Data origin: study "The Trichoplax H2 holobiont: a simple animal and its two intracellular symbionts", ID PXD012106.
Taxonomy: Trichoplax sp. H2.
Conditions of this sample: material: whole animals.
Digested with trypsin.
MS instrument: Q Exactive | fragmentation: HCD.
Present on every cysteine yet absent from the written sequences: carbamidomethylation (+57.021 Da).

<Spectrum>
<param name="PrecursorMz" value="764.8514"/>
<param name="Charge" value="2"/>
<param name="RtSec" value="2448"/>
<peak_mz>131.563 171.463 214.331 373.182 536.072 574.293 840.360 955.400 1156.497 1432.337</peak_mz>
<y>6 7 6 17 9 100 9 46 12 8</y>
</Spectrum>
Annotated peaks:
574.293 y5+
955.400 b9+
373.182 b3+
Hits: {"RTDAPSPDDPQSSR": "uncertain, 60%", "none of these": "uncertain, 40%"}